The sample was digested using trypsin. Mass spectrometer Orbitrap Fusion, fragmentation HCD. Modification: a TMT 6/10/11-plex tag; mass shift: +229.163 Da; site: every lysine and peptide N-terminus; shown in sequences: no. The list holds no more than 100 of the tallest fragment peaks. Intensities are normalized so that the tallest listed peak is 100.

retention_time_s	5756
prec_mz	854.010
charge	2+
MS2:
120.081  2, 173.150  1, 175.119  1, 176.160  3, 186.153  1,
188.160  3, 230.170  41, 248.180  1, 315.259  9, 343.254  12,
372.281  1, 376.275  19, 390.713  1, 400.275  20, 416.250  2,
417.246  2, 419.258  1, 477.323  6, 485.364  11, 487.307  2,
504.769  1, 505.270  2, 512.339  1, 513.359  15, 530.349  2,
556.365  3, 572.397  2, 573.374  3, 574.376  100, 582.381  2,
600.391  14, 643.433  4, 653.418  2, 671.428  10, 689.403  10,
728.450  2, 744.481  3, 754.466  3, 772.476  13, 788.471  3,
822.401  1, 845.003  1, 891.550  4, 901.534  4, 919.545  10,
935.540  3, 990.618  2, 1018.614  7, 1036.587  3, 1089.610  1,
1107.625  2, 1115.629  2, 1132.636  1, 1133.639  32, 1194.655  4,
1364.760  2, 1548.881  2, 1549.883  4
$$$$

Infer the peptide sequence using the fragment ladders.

Precursor m/z 854.010 at 2+ works out to 1706.005 Da neutral mass.

y ladder (C-terminus first), start = water + proton (19.018):
y1 376.275: +357.257 = K(+229.16)
y2 477.323: +101.048 = T
y3 574.376: +97.053 = P
y4 689.403: +115.027 = D
y5 788.471: +99.068 = V
y6 935.540: +147.069 = F
y7 1036.587: +101.047 = T
y8 1107.625: +71.038 = A
y9 1194.655: +87.030 = S
y11 1364.760: +170.105 = a mass that would fit A + V, or G + L/I
Final y -> MH+: 342.25 = L/I with the terminal +229.16

b ladder, starting at 1.007 for a proton, read from the N-terminus:
b1 343.254: +342.247 = L/I with the terminal +229.16
b2 400.275: +57.021 = G
b3 513.359: +113.084 = L/I
b4 600.391: +87.032 = S
b5 671.428: +71.037 = A
b6 772.476: +101.048 = T
b7 919.545: +147.069 = F
b8 1018.614: +99.069 = V
b9 1133.639: +115.025 = D
Gap from the last b ion to MH+ - H2O: 555.36 = an open gap

Match: LGISATFVDPTK, calculated mass 1706.002 Da. The ladders do not distinguish L from I.

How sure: secure
Peak assignments: 120.081 is F immonium; 230.170 is intact tag; 315.259 is a1; 343.254 is b1; 372.281 is a2; 376.275 is y1; 400.275 is b2; 477.323 is y2; 485.364 is a3; 513.359 is b3; 556.365 is y3-H2O; 572.397 is a4; 574.376 is y3; 582.381 is b4-H2O; 600.391 is b4; 643.433 is a5; 653.418 is b5-H2O; 671.428 is b5; 689.403 is y4; 744.481 is a6; 754.466 is b6-H2O; 772.476 is b6; 788.471 is y5; 845.003 is precursor-H2O++; 891.550 is a7; 901.534 is b7-H2O; 919.545 is b7; 935.540 is y6; 990.618 is a8; 1018.614 is b8; 1036.587 is y7; 1089.610 is y8-H2O; 1107.625 is y8; 1115.629 is b9-H2O; 1133.639 is b9; 1194.655 is y9; 1364.760 is y11